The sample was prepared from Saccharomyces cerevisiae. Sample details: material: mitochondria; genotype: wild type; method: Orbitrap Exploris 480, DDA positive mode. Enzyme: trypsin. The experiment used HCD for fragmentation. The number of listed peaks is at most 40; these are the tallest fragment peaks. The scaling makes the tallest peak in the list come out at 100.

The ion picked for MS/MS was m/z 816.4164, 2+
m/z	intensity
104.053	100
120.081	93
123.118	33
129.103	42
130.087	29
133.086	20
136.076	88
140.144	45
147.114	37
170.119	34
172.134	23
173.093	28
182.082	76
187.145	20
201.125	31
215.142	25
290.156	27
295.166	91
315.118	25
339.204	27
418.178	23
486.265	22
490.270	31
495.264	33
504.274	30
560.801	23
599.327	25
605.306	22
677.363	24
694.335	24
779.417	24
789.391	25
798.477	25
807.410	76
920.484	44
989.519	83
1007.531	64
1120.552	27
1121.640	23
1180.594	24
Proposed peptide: TAGFIM[+15.9949]GILSMAGALY, 99%
Modifications: oxidation on M6; Formula: C74H118N16O21S2; Monoisotopic mass: 1630.8099 Da; Matched intensity: 58%; Protein match: Mitochondrial intermembrane space import and assembly protein 40 (MIA40, P36046); Location: 47-62; Species: Saccharomyces cerevisiae; Precursor neutral mass: 1630.818 Da; Peptide ends: one end was not made by the enzyme
Peak annotations:
- y1, 182.082
- y2, 295.166
- b2, 173.093
- b5, 490.270
- b7, 694.335
- b8, 807.410
- b9, 920.484
- b10, 1007.531
- b8-18, 789.391
- b10-18, 989.519
- b11-18, 1120.552
- a8, 779.417
- internal LS, 201.125
- imm M, 104.053
- imm F, 120.081
- imm Y, 136.076